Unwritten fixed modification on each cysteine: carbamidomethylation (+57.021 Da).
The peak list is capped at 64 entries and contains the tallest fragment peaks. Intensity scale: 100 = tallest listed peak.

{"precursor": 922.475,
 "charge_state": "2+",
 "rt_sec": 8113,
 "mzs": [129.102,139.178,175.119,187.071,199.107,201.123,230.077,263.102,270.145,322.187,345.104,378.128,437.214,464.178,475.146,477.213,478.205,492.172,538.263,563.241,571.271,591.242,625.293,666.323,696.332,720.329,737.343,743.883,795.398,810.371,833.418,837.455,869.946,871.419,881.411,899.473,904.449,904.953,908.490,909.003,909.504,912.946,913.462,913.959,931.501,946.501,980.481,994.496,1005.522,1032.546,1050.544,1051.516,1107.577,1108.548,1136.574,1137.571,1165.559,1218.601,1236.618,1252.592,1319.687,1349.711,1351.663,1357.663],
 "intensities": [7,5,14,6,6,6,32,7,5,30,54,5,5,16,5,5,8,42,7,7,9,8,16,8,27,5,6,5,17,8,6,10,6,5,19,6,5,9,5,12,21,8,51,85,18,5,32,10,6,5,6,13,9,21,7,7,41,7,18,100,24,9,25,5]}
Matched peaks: y1 = 175.119; y7 = 810.371; y8 = 881.411; y9 = 994.496; y10 = 1107.577; y11 = 1236.618; y12 = 1349.711; y13²⁺ = 743.883; y11-H2O = 1218.601; b4-H2O = 477.213; b4-NH3 = 478.205; b6-NH3 = 720.329; b7-NH3 = 833.418; b8-NH3 = 946.501; p-H2O²⁺ = 913.462; p-NH3²⁺ = 913.959
Assignment: QQTHLELIASENFASR
Probability: 0.90
Also possible: none close
Modifications: none | Elemental formula: C79H126N24O27 | Matched intensity: 27% | Backbone bonds with an ion: 8 of 15 | Observed mass: 1842.935 Da | Order taken from the database: Q1-T3, S10-S15

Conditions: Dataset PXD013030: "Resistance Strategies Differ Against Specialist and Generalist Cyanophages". Sample details: organism: Synechococcus; treatment: cyanophage infection. enzyme=trypsin. Spectra were recorded on Q Exactive using HCD fragmentation.